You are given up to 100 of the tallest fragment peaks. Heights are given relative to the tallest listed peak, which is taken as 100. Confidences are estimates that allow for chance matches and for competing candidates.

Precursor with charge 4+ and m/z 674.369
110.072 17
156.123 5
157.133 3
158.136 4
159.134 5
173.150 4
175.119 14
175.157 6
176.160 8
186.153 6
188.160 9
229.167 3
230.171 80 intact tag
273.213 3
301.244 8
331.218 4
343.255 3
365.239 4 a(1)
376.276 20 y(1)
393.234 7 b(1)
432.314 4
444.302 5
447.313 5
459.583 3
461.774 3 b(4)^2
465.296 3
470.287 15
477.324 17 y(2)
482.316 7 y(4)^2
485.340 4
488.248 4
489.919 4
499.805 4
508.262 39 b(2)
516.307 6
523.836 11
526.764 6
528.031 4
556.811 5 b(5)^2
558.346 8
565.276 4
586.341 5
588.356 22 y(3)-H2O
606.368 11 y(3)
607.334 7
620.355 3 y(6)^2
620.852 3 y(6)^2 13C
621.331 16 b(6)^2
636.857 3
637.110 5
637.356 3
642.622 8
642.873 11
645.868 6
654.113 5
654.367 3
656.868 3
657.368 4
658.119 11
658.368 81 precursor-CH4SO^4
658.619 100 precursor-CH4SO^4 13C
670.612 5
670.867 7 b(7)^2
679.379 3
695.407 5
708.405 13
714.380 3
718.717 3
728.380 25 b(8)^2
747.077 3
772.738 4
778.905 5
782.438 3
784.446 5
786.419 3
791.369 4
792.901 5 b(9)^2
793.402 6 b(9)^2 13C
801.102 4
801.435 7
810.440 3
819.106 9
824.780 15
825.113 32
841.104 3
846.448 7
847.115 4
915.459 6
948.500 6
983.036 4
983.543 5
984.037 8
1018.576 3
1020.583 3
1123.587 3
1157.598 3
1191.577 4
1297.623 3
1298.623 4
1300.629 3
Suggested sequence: (tmt)-YDGK(tmt)W(kyn)EVDEM(ox)K(tmt)ETK(tmt) (90%)
Theoretical neutral mass: 2693.4394 Da; Bonds covered: 12 of 13; Protein match: Calnexin (Canx, P35564); Location: 101-114

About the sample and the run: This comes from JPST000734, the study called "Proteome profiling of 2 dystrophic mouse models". Taxon: Mus musculus. Muscle cryosections lysed in SDS, filter-aided digestion with trypsin, TMT10plex labelling, IPG-IEF pH 3.7-4.9 peptide fractionation; nanoLC C18 with DMSO/formic acid gradient, Q Exactive data-dependent top-5 HCD. Recorded for this sample: strain: C57BL/6 background; material: tibialis anterior muscle; health: mixed: healthy and Duchenne muscular dystrophy models; time: 80 weeks of age; multiplexed genotypes: wild type, mdx, mdx52 (3 mice each); fraction: IEF fraction 56. Digestion: trypsin. The mass spectrometer used was Q Exactive, with HCD as the fragmentation method.